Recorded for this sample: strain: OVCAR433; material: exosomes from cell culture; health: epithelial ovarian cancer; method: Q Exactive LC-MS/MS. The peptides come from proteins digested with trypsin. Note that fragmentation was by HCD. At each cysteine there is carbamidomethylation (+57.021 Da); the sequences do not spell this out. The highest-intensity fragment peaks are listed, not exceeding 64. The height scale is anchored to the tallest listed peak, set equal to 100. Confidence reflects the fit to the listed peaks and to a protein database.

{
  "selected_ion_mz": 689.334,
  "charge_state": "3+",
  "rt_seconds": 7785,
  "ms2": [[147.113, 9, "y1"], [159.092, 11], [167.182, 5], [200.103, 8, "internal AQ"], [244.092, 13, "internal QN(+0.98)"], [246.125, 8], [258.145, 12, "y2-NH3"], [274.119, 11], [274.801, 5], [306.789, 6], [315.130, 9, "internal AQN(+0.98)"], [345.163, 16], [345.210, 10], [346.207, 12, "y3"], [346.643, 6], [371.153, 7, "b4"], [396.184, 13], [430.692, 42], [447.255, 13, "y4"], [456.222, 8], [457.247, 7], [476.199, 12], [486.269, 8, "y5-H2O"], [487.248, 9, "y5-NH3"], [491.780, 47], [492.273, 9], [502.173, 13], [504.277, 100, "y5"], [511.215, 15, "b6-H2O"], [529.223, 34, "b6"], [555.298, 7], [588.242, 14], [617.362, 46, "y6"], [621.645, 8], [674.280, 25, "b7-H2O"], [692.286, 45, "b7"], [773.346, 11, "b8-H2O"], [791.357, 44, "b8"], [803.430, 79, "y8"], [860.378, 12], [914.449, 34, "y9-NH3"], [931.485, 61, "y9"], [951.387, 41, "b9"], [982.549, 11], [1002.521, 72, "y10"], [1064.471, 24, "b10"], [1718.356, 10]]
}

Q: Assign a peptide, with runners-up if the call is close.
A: PSDAGTYVCLAQN(+0.98)ALGTAQK (high)

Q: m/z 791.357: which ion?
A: For m/z 791.357, the assignment is b8: the first 8 residues (PSDAGTYV), charge 1+.

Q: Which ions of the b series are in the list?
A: b4, b6, b7, b8, b9 and b10.

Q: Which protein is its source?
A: Basement membrane-specific heparan sulfate proteoglycan core protein (HSPG2, P98160), residues 3177 to 3196.